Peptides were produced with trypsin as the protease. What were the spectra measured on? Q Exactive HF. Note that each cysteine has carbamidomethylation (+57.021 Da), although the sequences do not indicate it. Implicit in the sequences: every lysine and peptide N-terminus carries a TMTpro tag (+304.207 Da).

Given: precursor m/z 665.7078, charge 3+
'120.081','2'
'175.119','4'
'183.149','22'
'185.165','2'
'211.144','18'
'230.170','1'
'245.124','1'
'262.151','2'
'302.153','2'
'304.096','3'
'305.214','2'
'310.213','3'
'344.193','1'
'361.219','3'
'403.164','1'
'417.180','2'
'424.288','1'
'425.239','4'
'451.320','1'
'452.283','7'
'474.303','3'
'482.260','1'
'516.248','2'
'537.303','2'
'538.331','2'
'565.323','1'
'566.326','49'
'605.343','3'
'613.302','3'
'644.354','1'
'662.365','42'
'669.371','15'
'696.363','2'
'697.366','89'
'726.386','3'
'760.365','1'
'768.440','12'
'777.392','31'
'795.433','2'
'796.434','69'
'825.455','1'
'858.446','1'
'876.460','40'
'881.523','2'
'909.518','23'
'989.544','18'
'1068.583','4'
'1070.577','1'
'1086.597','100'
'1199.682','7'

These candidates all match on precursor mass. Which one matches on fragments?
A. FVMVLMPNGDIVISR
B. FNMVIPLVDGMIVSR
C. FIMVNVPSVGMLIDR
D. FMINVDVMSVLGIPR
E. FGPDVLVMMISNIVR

Candidate B. How many b and y ions does each candidate match? 4 for A, 16 for B, 4 for C, 4 for D and 3 for E.

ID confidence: 99%
Identified fragments: y10 1086.597, b3 697.366, b4 796.434, b2 566.326, y6 662.365, y8 876.460, y7 777.392, b5 909.518, internal IP-CO 183.149, y9 989.544, internal IP 211.144, a3 669.371, a4 768.440, b1 452.283, y11 1199.682, y1 175.119, y10-H2O 1068.583, internal PLVD 425.239, y4 474.303, internal VIP 310.213, y5 605.343, y3 361.219, internal PLVDGM 613.302, internal DGM 304.096, a5 881.523, internal DGMI 417.180, y2 262.151, intact tag 305.214, a2 538.331, imm F 120.081, internal GMI 302.153, a1 424.288, y8-H2O 858.446, y2-NH3 245.124, internal PLVDG 482.260, y7-NH3 760.365, y3-NH3 344.193, y6-H2O 644.354, internal VDGM 403.164